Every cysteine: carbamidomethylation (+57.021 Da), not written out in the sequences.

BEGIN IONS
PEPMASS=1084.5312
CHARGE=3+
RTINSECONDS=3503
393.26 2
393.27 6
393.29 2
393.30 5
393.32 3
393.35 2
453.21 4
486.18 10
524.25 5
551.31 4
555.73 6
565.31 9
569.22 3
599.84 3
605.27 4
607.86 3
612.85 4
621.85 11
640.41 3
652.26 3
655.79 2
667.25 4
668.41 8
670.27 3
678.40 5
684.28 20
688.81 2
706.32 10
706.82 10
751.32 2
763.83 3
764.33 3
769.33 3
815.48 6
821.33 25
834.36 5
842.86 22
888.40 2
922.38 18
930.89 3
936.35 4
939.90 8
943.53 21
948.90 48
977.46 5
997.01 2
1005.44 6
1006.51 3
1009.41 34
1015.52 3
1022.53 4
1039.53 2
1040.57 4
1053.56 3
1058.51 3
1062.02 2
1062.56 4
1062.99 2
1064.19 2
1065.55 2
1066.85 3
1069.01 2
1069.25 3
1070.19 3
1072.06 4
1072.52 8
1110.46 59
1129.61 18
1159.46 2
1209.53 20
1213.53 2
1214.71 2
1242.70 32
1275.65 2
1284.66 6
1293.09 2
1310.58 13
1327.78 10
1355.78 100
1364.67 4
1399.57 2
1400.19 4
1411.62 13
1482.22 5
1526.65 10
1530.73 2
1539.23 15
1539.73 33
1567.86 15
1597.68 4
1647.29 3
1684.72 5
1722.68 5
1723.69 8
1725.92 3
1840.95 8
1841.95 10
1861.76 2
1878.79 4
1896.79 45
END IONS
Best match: LRTSPIFQWLIPDSADTTVTSTHCAYDR
Probability: 99%
Mods: only the fixed ones; Monoisotopic mass: 3250.5717 Da; Mass error: +0.0 ppm; Explained intensity: 83%; Bonds covered: 20 of 27; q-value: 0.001; Source protein: Deoxyribonuclease-1 (Dnase1, P49183); Residues: 208-235; Protein's organism: Mus musculus; Measured neutral mass: 3250.572 Da
Explained peaks: 453.21 is y(3) +YDR, 524.25 is y(4) +A, 684.28 is y(5) +C, 821.33 is y(6) +H, 922.38 is y(7) +T, 1009.41 is y(8) +S, 1110.46 is y(9) +T, 555.73 is y(9)²⁺, 1209.53 is y(10) +V, 605.27 is y(10)²⁺, 1310.58 is y(11) +T, 655.79 is y(11)²⁺, 1411.62 is y(12) +T, 706.32 is y(12)²⁺, 1526.65 is y(13) +D, 763.83 is y(13)²⁺, 1597.68 is y(14) +A, 1684.72 is y(15) +S, 842.86 is y(15)²⁺, 1896.79 is y(17) +PD, 948.90 is y(17)²⁺, 1005.44 is y(18)²⁺ +I, 668.41 is b(6), 815.48 is b(7) +F, 943.53 is b(8) +Q, 1129.61 is b(9) +W, 565.31 is b(9)²⁺, 1242.70 is b(10) +L, 621.85 is b(10)²⁺, 1355.78 is b(11) +I, 678.40 is b(11)²⁺, 1567.86 is b(13) +PD, 1725.92 is b(15) +SA, 1840.95 is b(16) +D, 1284.66 is b(23)²⁺, 1364.67 is b(24)²⁺ +C, 1400.19 is b(25)²⁺ +A, 1539.23 is b(27)²⁺ +YD, 667.25 is y(5)-NH3, 1878.79 is y(17)-H2O, 939.90 is y(17)-H2O²⁺, 612.85 is b(10)-H2O²⁺, 1062.56 is b(19)-H2O²⁺, 1275.65 is b(23)-H2O²⁺, 1530.73 is b(27)-NH3²⁺, 640.41 is a(6), 1214.71 is a(10), 1327.78 is a(11), 486.18 is PDSAD internal, 706.82 is y(12)²⁺+i, 764.33 is y(13)²⁺+i, 1539.73 is b(27)²⁺+i, 1841.95 is b(16)+i

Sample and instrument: Taxon: Mus musculus. Conditions of this sample: genotype: humanized sickle cell disease (Townes); material: urinary exosomes. Protease used: trypsin. Spectra were recorded on LTQ Orbitrap using CID fragmentation.